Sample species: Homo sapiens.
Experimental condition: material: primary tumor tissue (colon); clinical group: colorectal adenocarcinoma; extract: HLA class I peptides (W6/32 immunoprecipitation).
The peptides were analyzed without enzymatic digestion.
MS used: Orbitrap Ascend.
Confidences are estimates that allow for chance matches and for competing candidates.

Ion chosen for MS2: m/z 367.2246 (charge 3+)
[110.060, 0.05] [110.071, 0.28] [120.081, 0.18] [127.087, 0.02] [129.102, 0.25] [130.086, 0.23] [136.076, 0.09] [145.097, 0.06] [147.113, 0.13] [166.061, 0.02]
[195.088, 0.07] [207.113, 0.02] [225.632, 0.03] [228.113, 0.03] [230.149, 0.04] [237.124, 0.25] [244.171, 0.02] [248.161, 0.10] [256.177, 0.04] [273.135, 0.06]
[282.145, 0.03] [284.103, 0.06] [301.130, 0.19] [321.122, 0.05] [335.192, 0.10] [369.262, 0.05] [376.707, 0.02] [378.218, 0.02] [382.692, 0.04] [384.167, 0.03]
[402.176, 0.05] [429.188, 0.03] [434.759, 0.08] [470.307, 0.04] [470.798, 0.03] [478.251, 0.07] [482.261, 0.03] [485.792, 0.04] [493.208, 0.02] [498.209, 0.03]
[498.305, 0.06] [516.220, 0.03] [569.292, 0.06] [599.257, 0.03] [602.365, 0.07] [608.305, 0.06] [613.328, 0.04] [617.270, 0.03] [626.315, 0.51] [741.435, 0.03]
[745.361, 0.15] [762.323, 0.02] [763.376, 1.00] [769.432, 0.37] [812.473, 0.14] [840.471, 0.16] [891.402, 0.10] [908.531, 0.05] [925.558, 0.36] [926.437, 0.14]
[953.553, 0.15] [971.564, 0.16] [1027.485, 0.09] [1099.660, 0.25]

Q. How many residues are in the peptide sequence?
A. 9 residues in total.

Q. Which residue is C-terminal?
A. Lysine, i.e. K.

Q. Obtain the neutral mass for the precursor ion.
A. From (m/z − 1.00728) × 3 we get 1098.652 Da.

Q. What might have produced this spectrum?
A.
- RVLEDRALK [confident, 99%]

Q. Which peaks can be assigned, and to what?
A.
120.081  b2-NH3++
129.102  y1-H2O
130.086  y1-NH3
147.113  y1
244.171  y4++
256.177  b2
369.262  b3
376.707  b6-NH3++
470.307  y4-NH3
498.305  b4
602.365  y5
613.328  b5
741.435  a6
769.432  b6
812.473  a7
840.471  b7
925.558  y8-H2O
953.553  b8
1099.660  p
Looks chimeric with: ATYHGSFSTK [z=3] - y2 248.161, y3 335.192, y4 482.261, y5 569.292, b6 617.270, y6 626.315, y7 763.376, y8 926.437, y9 1027.485